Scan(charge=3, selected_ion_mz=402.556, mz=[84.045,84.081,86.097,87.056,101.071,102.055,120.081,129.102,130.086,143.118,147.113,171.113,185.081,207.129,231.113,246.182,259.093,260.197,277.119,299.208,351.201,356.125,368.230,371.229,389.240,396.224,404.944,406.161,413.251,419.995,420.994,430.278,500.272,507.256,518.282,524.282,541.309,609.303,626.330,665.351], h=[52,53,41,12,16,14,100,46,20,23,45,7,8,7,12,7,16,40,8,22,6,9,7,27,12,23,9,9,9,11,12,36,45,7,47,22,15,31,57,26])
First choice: KGLNQFEELK (prob. 99%)
PTMs: none
Elemental formula: C54H88N14O17
Calculated mass: 1204.6452 Da
Explained intensity: 78%
Protein match: DUF350 domain-containing protein (NCAV_1138, A0A2K5ARN4)
Position in protein: 119-128
Measured neutral mass: 1204.646 Da
Order taken from the database: K1-L3
Peak annotations: 147.113 y1, 260.197 y2, 389.240 y3, 518.282 y4, 665.351 y5, 299.208 b3, 413.251 b4, 207.129 b4(2+), 541.309 b5, 129.102 y1-18, 130.086 y1-17, 371.229 y3-18, 500.272 y4-18, 396.224 b4-17, 524.282 b5-17, 143.118 internal GL-28, 171.113 internal GL, 259.093 internal EE, 277.119 internal FE, 406.161 internal FEE, 84.045 E-18 immonium, 84.081 K-17 immonium, 86.097 L/I immonium, 87.056 N immonium, 101.071 Q immonium, 102.055 E immonium, 120.081 F immonium

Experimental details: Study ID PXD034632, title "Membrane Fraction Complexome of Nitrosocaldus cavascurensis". This sample is of Candidatus Nitrosocaldus cavascurensis origin. Sample conditions: material: cell membrane fraction; medium: freshwater medium with 1 mM ammonium chloride and 1 mM pyruvate; setting: bioreactor batch culture at 68 °C, pH 7.0; extract: n-dodecyl-beta-D-maltoside solubilized membrane proteins, blue-native PAGE gel bands. The peptides result from digestion with trypsin. Data were collected on Q Exactive HF. Multiply charged fragments may be listed at their singly charged m/z, since the data were charge-deconvoluted.